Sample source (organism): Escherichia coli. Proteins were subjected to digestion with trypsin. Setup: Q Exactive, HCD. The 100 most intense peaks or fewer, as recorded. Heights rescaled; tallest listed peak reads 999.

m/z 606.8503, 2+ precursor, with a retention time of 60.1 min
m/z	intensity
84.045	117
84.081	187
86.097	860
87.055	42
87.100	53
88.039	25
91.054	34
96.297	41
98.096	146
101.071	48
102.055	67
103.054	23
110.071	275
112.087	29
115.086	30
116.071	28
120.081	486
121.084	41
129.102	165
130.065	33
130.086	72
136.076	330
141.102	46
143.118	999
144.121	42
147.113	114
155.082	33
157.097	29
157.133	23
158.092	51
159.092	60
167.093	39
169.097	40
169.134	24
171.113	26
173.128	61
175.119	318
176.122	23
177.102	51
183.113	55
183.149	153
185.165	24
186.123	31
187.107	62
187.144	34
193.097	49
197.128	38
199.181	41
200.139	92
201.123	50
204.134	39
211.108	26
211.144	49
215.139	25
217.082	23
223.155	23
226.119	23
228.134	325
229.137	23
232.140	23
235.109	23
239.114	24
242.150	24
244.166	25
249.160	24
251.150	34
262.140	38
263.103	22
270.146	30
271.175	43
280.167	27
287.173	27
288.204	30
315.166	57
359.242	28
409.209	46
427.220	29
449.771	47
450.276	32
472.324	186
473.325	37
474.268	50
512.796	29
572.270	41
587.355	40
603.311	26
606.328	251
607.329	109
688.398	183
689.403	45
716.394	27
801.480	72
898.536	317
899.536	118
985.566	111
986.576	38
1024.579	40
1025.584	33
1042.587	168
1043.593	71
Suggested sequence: (cam)-IGSPITDLALR
Certainty: 0.85
Modifications: carbamidomethylation on the N-terminus
Precursor error: -1.1 ppm
Bond coverage: 10 of 10
Organism: Escherichia coli
Observed mass: 1211.686 Da
Explained peaks:
- 86.097: imm L/I
- 87.100: imm L/I M+1
- 88.039: imm D
- 112.087: imm R-17
- 143.118: a1
- 144.121: a1 M+1
- 158.092: y1-17
- 171.113: b1
- 175.119: y1
- 176.122: y1 M+1
- 183.149: int. PI-28
- 187.144: int. IT-28
- 197.128: int. IT-18
- 200.139: a2
- 211.144: int. PI
- 215.139: int. IT
- 217.082: int. TD
- 228.134: b2
- 229.137: b2 M+1
- 271.175: y2-17
- 287.173: a3
- 288.204: y2
- 315.166: b3
- 359.242: y3
- 427.220: int. PITD
- 449.771: y8^2+
- 450.276: y8^2+ M+1
- 472.324: y4
- 473.325: y4 M+1
- 512.796: y10-18^2+
- 587.355: y5
- 688.398: y6
- 689.403: y6 M+1
- 801.480: y7
- 898.536: y8
- 899.536: y8 M+1
- 985.566: y9
- 986.576: y9 M+1
- 1024.579: y10-18
- 1025.584: y10-18 M+1
- 1042.587: y10
- 1043.593: y10 M+1